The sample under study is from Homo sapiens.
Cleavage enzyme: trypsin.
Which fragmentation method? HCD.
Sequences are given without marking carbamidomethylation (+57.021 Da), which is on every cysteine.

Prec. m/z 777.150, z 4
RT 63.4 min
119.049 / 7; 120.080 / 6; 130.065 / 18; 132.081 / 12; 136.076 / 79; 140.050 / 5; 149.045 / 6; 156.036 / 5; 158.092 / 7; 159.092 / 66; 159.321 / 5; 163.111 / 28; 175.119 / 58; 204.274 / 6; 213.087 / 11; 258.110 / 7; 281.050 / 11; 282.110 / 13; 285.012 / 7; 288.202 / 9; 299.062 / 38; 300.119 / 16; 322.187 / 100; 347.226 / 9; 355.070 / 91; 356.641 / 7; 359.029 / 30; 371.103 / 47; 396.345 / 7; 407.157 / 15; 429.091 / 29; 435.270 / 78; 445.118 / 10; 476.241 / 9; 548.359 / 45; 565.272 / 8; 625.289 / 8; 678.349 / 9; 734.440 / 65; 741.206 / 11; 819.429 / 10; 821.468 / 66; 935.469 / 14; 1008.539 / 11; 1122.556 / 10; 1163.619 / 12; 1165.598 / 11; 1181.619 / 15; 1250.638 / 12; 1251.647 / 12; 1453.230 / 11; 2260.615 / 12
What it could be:
- QEATVLTSHTLPDSLVYGADWSWLLFR (confidence 0.90)
Protein match: Diphthine methyltransferase (DPH7, Q9BTV6); Protein positions: 320-346; Species: Homo sapiens; Order taken from the database: Q1-E2, A3-L11, P12-Y17, G18-A19, D20-W21
Fragment ions: 120.080 = imm F; 136.076 = imm Y; 158.092 = y1-NH3+; 159.092 = imm W; 175.119 = y1+; 213.087 = internal PD; 258.110 = b2+; 282.110 = internal PDS-H2O; 300.119 = internal PDS; 322.187 = y2+; 407.157 = internal YGAD; 435.270 = y3+; 548.359 = y4+; 734.440 = y5+; 821.468 = y6+; 1122.556 = y8+; 1163.619 = b11-H2O+; 1181.619 = b11+; 1250.638 = y10+; 1251.647 = y10+ 13C